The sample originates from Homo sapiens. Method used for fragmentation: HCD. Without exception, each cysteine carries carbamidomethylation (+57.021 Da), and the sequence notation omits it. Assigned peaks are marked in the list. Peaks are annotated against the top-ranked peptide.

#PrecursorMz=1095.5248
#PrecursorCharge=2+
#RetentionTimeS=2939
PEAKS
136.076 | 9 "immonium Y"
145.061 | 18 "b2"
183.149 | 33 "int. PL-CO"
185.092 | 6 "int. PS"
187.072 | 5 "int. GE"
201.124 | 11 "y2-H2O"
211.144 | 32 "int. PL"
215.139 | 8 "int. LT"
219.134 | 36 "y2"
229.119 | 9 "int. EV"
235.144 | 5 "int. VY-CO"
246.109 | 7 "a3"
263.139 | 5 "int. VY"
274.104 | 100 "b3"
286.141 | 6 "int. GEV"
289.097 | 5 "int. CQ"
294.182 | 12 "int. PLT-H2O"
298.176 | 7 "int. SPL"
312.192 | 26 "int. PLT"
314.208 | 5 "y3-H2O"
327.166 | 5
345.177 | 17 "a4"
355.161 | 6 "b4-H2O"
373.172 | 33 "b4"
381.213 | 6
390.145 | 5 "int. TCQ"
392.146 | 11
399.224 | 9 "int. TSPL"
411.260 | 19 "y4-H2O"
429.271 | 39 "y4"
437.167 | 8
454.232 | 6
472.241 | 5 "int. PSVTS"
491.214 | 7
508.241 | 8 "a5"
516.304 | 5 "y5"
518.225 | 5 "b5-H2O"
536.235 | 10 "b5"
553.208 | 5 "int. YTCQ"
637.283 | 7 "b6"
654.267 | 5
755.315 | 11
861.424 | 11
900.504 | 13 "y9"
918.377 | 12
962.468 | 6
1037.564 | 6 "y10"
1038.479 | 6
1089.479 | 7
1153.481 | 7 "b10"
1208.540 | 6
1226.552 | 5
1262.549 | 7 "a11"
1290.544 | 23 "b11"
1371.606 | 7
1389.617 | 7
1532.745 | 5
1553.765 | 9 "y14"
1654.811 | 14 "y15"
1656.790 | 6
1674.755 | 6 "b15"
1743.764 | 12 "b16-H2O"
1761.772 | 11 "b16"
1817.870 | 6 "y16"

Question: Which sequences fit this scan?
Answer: SGEVYTCQVEHPSVTSPLTV
ID confidence: 99%

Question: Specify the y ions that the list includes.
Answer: y2, y4, y5, y9, y10, y14, y15 and y16.

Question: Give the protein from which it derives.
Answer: HLA class II histocompatibility antigen, DRB1 beta chain (HLA-DRB1, P01911), residues 196 to 215 (other genes whose proteins hold it: 1).

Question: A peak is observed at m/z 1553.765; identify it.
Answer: The peak at m/z 1553.765 is y14: the last 14 residues (CQVEHPSVTSPLTV), charge 1+.